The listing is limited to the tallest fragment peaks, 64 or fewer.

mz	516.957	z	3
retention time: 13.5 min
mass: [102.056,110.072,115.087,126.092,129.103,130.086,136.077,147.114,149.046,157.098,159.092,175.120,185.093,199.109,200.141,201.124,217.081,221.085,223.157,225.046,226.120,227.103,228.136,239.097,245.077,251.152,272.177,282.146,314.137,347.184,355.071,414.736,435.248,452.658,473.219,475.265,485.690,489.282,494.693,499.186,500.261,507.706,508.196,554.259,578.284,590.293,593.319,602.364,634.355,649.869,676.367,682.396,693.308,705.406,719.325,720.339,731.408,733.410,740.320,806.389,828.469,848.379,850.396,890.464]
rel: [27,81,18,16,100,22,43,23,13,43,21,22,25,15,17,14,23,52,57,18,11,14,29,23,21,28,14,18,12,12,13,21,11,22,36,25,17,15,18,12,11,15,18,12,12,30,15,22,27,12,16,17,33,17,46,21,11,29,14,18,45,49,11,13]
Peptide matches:
- HINIDKPELEGRK [secure]
Calculated mass: 1547.8420 Da; Matched intensity: 31%; Bonds covered: 6 of 12; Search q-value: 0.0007; Taxon: Saccharomyces cerevisiae
Fragment matches:
  147.11 y1
  489.28 y4
  602.36 y5
  731.41 y6
  828.47 y7
  414.74 y7++
  649.87 y11++
  251.15 b2
  129.10 y1-H2O
  130.09 y1-NH3
  347.18 b3-H2O
  223.16 a2
  102.06 E immonium
  110.07 H immonium

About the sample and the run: The sample was taken from Saccharomyces cerevisiae. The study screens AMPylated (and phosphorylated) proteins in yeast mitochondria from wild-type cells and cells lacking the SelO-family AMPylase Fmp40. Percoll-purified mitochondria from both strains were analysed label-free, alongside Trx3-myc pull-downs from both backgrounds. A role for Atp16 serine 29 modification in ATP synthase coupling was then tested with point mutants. The sample: material: mitochondria; genotype: fmp40 deletion; method: Orbitrap Exploris 480, DDA positive mode. Digestion of the proteins employed trypsin. Ion dissociation was performed by HCD.